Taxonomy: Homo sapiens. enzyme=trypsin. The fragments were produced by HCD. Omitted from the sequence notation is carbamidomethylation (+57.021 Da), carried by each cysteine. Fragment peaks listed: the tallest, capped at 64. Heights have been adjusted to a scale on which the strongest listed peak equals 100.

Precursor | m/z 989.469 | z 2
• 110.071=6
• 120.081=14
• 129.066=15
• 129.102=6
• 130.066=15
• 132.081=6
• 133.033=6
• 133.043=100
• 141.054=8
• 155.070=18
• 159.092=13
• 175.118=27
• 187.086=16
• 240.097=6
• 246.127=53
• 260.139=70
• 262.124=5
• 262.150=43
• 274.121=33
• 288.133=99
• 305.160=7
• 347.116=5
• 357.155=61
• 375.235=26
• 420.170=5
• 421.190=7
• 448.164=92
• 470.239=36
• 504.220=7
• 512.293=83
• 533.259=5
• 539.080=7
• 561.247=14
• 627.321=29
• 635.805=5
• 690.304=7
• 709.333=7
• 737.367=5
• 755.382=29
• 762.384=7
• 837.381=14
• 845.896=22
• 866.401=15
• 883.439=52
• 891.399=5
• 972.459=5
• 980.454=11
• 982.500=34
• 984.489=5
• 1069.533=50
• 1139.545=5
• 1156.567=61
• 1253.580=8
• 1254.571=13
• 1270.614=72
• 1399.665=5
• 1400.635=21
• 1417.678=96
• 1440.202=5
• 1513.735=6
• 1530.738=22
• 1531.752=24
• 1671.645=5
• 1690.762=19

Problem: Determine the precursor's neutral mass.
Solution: A neutral mass of 1976.923 Da follows from (m/z − 1.00728) × 2.

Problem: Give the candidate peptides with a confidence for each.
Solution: TWCIFNSSVQQDHLSR - confident, 99%

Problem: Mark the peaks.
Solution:
mz,ion
175.118,y1
262.150,y2
375.235,y3
512.293,y4
627.321,y5
755.382,y6
883.439,y7
982.500,y8
1069.533,y9
1156.567,y10
1270.614,y11
635.805,y11^2+
1417.678,y12
709.333,y12^2+
1530.738,y13
845.896,y14^2+
288.133,b2
448.164,b3
561.247,b4
737.367,y6-H2O
866.401,y7-NH3
1139.545,y10-NH3
1253.580,y11-NH3
1399.665,y12-H2O
1400.635,y12-NH3
1513.735,y13-NH3
837.381,y14-NH3^2+
690.304,b5-H2O
260.139,a2
420.170,a3
980.454,precursor-H2O^2+
246.127,internal CI-CO
274.121,internal CI
347.116,internal WC
421.190,internal CIF
110.071,imm H
120.081,imm F
133.043,imm C(cam)
159.092,imm W
1531.752,y13 iso1

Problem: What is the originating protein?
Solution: Spermatogenesis-associated protein 31C1 (SPATA31C1, P0DKV0), residues 301 to 316.

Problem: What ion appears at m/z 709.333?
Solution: At m/z 709.333 the ion is y12^2+, which denotes the last 12 residues (FNSSVQQDHLSR), charge 2+.

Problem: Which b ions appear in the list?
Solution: b2, b3 and b4.

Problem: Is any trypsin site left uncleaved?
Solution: None present.